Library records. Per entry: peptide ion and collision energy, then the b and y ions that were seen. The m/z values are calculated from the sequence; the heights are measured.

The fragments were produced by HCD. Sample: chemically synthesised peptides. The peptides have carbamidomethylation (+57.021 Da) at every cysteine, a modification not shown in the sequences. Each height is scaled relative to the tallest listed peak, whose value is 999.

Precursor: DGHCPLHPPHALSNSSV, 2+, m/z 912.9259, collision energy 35
productMz: 310.115 | intensity: 999 | annotation: b3
productMz: 470.145 | intensity: 845 | annotation: b4
productMz: 1008.511 | intensity: 820 | annotation: y10
productMz: 817.341 | intensity: 688 | annotation: b7
productMz: 814.405 | intensity: 601 | annotation: y8
productMz: 680.282 | intensity: 313 | annotation: b6
productMz: 574.756 | intensity: 263 | annotation: b10 2+
productMz: 610.275 | intensity: 161 | annotation: b11 2+
productMz: 1355.707 | intensity: 127 | annotation: y13
productMz: 911.458 | intensity: 117 | annotation: y9
productMz: 666.817 | intensity: 111 | annotation: b12 2+
productMz: 567.198 | intensity: 107 | annotation: b5
productMz: 914.394 | intensity: 90 | annotation: b8
productMz: 1145.570 | intensity: 81 | annotation: y11
productMz: 205.118 | intensity: 55 | annotation: y2
productMz: 1148.505 | intensity: 53 | annotation: b10
productMz: 710.333 | intensity: 52 | annotation: b13 2+
productMz: 118.086 | intensity: 30 | annotation: y1

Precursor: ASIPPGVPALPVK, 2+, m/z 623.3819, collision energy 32
productMz: 487.805 | intensity: 999 | annotation: y10 2+
productMz: 974.603 | intensity: 149 | annotation: y10
productMz: 877.551 | intensity: 143 | annotation: y9
productMz: 439.279 | intensity: 141 | annotation: y9 2+
productMz: 624.408 | intensity: 115 | annotation: y6
productMz: 343.234 | intensity: 67 | annotation: y3
productMz: 147.113 | intensity: 41 | annotation: y1
productMz: 780.498 | intensity: 34 | annotation: y8
productMz: 369.213 | intensity: 7 | annotation: b4
productMz: 456.318 | intensity: 6 | annotation: y4
productMz: 159.076 | intensity: 6 | annotation: b2
productMz: 723.476 | intensity: 6 | annotation: y7
productMz: 622.356 | intensity: 6 | annotation: b7
productMz: 246.181 | intensity: 6 | annotation: y2
productMz: 272.160 | intensity: 5 | annotation: b3
productMz: 312.708 | intensity: 5 | annotation: y6 2+
productMz: 527.355 | intensity: 3 | annotation: y5
productMz: 544.347 | intensity: 2 | annotation: y11 2+
productMz: 1087.687 | intensity: 2 | annotation: y11
productMz: 466.266 | intensity: 1 | annotation: b5
productMz: 1000.583 | intensity: 1 | annotation: b11

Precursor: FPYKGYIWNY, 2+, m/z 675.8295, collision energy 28
productMz: 869.456 | intensity: 999 | annotation: b7
productMz: 1055.535 | intensity: 940 | annotation: b8
productMz: 296.124 | intensity: 781 | annotation: y2
productMz: 585.293 | intensity: 475 | annotation: b9 2+
productMz: 602.295 | intensity: 451 | annotation: y9 2+
productMz: 182.081 | intensity: 394 | annotation: y1
productMz: 1106.531 | intensity: 238 | annotation: y8
productMz: 1169.578 | intensity: 237 | annotation: b9
productMz: 756.372 | intensity: 234 | annotation: b6
productMz: 482.203 | intensity: 234 | annotation: y3
productMz: 528.271 | intensity: 220 | annotation: b8 2+
productMz: 245.128 | intensity: 186 | annotation: b2
productMz: 1203.583 | intensity: 130 | annotation: y9
productMz: 536.287 | intensity: 126 | annotation: b4
productMz: 943.467 | intensity: 117 | annotation: y7
productMz: 408.192 | intensity: 66 | annotation: b3
productMz: 593.308 | intensity: 52 | annotation: b5
productMz: 595.287 | intensity: 46 | annotation: y4
productMz: 435.231 | intensity: 33 | annotation: b7 2+
productMz: 815.372 | intensity: 19 | annotation: y6

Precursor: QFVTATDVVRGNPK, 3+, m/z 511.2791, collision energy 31
productMz: 579.317 | intensity: 999 | annotation: y11 2+
productMz: 528.793 | intensity: 557 | annotation: y10 2+
productMz: 628.852 | intensity: 477 | annotation: y12 2+
productMz: 493.275 | intensity: 285 | annotation: y9 2+
productMz: 244.166 | intensity: 196 | annotation: y2
productMz: 385.238 | intensity: 165 | annotation: y7 2+
productMz: 985.543 | intensity: 152 | annotation: y9
productMz: 884.495 | intensity: 98 | annotation: y8
productMz: 670.399 | intensity: 87 | annotation: y6
productMz: 276.134 | intensity: 76 | annotation: b2
productMz: 1056.580 | intensity: 73 | annotation: y10
productMz: 147.113 | intensity: 61 | annotation: y1
productMz: 442.751 | intensity: 56 | annotation: y8 2+
productMz: 769.468 | intensity: 53 | annotation: y7
productMz: 571.331 | intensity: 49 | annotation: y5
productMz: 702.386 | intensity: 45 | annotation: y13 2+
productMz: 693.362 | intensity: 45 | annotation: b13 2+
productMz: 375.203 | intensity: 42 | annotation: b3
productMz: 1157.627 | intensity: 29 | annotation: y11

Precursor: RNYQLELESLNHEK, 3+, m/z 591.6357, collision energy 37
productMz: 562.273 | intensity: 999 | annotation: b4
productMz: 804.400 | intensity: 999 | annotation: b6
productMz: 675.357 | intensity: 550 | annotation: b5
productMz: 727.373 | intensity: 421 | annotation: y6
productMz: 434.215 | intensity: 280 | annotation: b3
productMz: 413.214 | intensity: 269 | annotation: y3
productMz: 856.416 | intensity: 269 | annotation: y7
productMz: 969.500 | intensity: 213 | annotation: y8
productMz: 527.257 | intensity: 201 | annotation: y4
productMz: 281.640 | intensity: 152 | annotation: b4 2+
productMz: 917.484 | intensity: 149 | annotation: b7
productMz: 640.341 | intensity: 111 | annotation: y5
productMz: 271.151 | intensity: 94 | annotation: b2
productMz: 1098.543 | intensity: 76 | annotation: y9
productMz: 147.113 | intensity: 69 | annotation: y1
productMz: 276.155 | intensity: 64 | annotation: y2
productMz: 1046.526 | intensity: 57 | annotation: b8
productMz: 338.182 | intensity: 26 | annotation: b5 2+
productMz: 1133.559 | intensity: 18 | annotation: b9
productMz: 320.674 | intensity: 16 | annotation: y5 2+
productMz: 402.704 | intensity: 16 | annotation: b6 2+
productMz: 364.190 | intensity: 10 | annotation: y6 2+

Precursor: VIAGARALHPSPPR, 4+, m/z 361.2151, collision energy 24
productMz: 410.567 | intensity: 999 | annotation: y12 3+
productMz: 277.158 | intensity: 892 | annotation: y5 2+
productMz: 553.309 | intensity: 622 | annotation: y5
productMz: 448.262 | intensity: 620 | annotation: y13 3+
productMz: 369.224 | intensity: 453 | annotation: y3
productMz: 615.347 | intensity: 221 | annotation: y12 2+
productMz: 456.257 | intensity: 214 | annotation: y4
productMz: 579.828 | intensity: 149 | annotation: y11 2+
productMz: 175.119 | intensity: 92 | annotation: y1
productMz: 213.160 | intensity: 81 | annotation: b2
productMz: 272.172 | intensity: 55 | annotation: y2
productMz: 386.888 | intensity: 51 | annotation: y11 3+
productMz: 752.478 | intensity: 51 | annotation: b8
productMz: 345.688 | intensity: 41 | annotation: y6 2+
productMz: 185.116 | intensity: 21 | annotation: y3 2+

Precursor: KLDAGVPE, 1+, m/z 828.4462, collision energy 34
productMz: 584.340 | intensity: 999 | annotation: b6
productMz: 245.113 | intensity: 338 | annotation: y2
productMz: 428.250 | intensity: 157 | annotation: b4
productMz: 357.213 | intensity: 155 | annotation: b3
productMz: 485.272 | intensity: 154 | annotation: b5
productMz: 242.186 | intensity: 39 | annotation: b2
productMz: 344.182 | intensity: 17 | annotation: y3
productMz: 681.393 | intensity: 13 | annotation: b7

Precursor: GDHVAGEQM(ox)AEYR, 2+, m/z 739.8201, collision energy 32
productMz: 310.115 | intensity: 999 | annotation: b3
productMz: 1070.457 | intensity: 515 | annotation: y9
productMz: 409.183 | intensity: 356 | annotation: b4
productMz: 999.420 | intensity: 280 | annotation: y8
productMz: 1169.526 | intensity: 168 | annotation: y10
productMz: 480.220 | intensity: 150 | annotation: b5
productMz: 338.182 | intensity: 141 | annotation: y2
productMz: 653.796 | intensity: 112 | annotation: y11 2+
productMz: 175.119 | intensity: 57 | annotation: y1
productMz: 942.399 | intensity: 45 | annotation: y7
productMz: 538.262 | intensity: 45 | annotation: y4
productMz: 537.242 | intensity: 40 | annotation: b6
productMz: 666.284 | intensity: 38 | annotation: b7
productMz: 685.297 | intensity: 37 | annotation: y5
productMz: 467.225 | intensity: 36 | annotation: y3
productMz: 813.356 | intensity: 34 | annotation: y6

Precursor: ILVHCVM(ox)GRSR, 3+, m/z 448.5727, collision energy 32
productMz: 509.737 | intensity: 999 | annotation: y8 2+
productMz: 559.271 | intensity: 746 | annotation: y9 2+
productMz: 441.208 | intensity: 549 | annotation: y7 2+
productMz: 227.175 | intensity: 544 | annotation: b2
productMz: 175.119 | intensity: 419 | annotation: y1
productMz: 615.813 | intensity: 392 | annotation: y10 2+
productMz: 541.784 | intensity: 149 | annotation: b9 2+
productMz: 622.309 | intensity: 103 | annotation: y5
productMz: 361.192 | intensity: 92 | annotation: y6 2+
productMz: 881.408 | intensity: 58 | annotation: y7
productMz: 585.300 | intensity: 51 | annotation: b10 2+
productMz: 262.151 | intensity: 45 | annotation: y2
productMz: 721.377 | intensity: 42 | annotation: y6

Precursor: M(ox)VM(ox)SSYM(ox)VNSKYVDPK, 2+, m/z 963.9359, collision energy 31
productMz: 244.166 | intensity: 999 | annotation: y2
productMz: 394.146 | intensity: 127 | annotation: b3
productMz: 247.111 | intensity: 125 | annotation: b2
productMz: 147.113 | intensity: 84 | annotation: y1
productMz: 950.494 | intensity: 70 | annotation: y8
productMz: 621.324 | intensity: 57 | annotation: y5
productMz: 359.193 | intensity: 54 | annotation: y3
productMz: 1683.706 | intensity: 50 | annotation: b14
productMz: 1049.563 | intensity: 50 | annotation: y9
productMz: 1196.598 | intensity: 35 | annotation: y10
productMz: 836.451 | intensity: 28 | annotation: y7
productMz: 1446.693 | intensity: 26 | annotation: y12
productMz: 1359.661 | intensity: 24 | annotation: y11
productMz: 481.179 | intensity: 22 | annotation: b4
productMz: 749.419 | intensity: 20 | annotation: y6
productMz: 840.884 | intensity: 19 | annotation: y14 2+
productMz: 731.274 | intensity: 19 | annotation: b6
productMz: 568.211 | intensity: 19 | annotation: b5
productMz: 1533.725 | intensity: 18 | annotation: y13
productMz: 458.261 | intensity: 15 | annotation: y4